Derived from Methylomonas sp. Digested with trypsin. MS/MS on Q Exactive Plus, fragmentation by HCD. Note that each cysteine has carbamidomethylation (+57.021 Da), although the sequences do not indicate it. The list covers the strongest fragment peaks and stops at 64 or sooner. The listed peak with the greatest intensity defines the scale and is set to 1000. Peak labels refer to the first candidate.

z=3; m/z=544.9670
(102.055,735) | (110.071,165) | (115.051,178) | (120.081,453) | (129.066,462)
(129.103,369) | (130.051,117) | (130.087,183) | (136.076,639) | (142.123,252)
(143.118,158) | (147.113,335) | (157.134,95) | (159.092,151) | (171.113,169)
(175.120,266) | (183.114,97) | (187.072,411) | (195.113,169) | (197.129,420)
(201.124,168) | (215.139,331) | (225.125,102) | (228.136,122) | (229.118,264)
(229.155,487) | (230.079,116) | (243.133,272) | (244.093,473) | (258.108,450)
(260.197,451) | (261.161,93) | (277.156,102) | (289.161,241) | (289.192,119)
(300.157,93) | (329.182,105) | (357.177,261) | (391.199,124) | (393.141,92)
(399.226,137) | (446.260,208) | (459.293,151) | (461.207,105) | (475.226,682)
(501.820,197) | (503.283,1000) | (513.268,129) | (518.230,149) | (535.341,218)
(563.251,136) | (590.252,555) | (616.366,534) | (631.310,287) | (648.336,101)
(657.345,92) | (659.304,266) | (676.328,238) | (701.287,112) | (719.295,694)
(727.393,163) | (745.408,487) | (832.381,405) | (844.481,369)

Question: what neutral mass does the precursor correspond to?
1631.879 Da, which is the difference m/z − 1.00728 multiplied by 3.

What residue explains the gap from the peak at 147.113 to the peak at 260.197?
Observed difference: 113.084. Matching residue: leucine or isoleucine (L/I). Residue mass: 113.084.

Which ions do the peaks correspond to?
y1 +K 147.11
y2 +L 260.20
y4 +GE 446.26
y5 +G 503.28
y6 +I 616.37
y7 +E 745.41
y8 +V 844.48
b2 +LG 171.11
b4 +LD 399.23
b5 +N 513.27
b6 +Y 676.33
y1-H2O 129.10
y1-NH3 130.09
y7-H2O 727.39
b6-NH3 659.30
a2 143.12
a6 648.34
IGG internal 228.14
GGE internal 244.09
EIG internal 300.16
EIGG internal 357.18
NYL internal 391.20
DNY internal 393.14
imm E 102.06
imm Y 136.08

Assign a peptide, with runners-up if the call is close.
LGLDNYLVEIGGELK [very high]

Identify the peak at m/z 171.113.
Ion: b2. m/z: 171.113. Corresponds to the first 2 residues (LG), charge 1+.

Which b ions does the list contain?
b2, b4, b5 and b6.

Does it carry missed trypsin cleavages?
No.

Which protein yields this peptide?
FAD:protein FMN transferase (A1507_02070, A0A177N371, Methylomonas koyamae), residues 190 to 204.